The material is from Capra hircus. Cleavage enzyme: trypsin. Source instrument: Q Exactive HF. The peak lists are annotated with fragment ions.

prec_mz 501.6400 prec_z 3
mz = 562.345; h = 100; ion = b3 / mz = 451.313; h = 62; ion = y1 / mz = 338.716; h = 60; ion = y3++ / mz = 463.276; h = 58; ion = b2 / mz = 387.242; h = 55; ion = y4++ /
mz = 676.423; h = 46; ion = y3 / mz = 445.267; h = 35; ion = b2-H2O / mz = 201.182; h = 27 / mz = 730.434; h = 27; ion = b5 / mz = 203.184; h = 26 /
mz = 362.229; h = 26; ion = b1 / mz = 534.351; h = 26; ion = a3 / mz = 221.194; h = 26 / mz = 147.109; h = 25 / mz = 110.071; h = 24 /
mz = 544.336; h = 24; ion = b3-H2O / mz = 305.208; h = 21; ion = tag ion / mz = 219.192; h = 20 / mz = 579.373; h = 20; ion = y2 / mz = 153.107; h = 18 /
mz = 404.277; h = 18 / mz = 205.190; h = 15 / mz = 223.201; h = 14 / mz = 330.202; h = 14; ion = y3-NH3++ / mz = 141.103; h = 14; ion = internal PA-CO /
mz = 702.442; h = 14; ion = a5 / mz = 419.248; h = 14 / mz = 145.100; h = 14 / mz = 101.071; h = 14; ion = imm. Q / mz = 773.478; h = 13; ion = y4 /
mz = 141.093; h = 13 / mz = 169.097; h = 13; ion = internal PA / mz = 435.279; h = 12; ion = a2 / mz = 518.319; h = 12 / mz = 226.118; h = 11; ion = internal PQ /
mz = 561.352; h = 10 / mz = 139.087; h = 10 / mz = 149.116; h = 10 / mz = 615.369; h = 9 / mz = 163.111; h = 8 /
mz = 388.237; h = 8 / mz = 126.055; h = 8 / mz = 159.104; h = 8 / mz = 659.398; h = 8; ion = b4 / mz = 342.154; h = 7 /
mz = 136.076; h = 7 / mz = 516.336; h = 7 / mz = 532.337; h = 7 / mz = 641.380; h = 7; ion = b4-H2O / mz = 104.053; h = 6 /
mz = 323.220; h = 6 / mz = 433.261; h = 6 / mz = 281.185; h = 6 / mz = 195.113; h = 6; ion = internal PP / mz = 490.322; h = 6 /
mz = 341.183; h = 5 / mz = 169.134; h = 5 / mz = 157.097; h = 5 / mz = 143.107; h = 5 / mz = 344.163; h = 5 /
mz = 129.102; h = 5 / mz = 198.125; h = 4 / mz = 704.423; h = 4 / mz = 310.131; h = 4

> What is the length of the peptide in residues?
Length: 9 residues.

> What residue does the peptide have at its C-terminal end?
K, that is, lysine.

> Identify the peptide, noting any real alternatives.
(itraq8)-GTVPAPPQK(itraq8)
Probability: 99%
Other possibilities: none found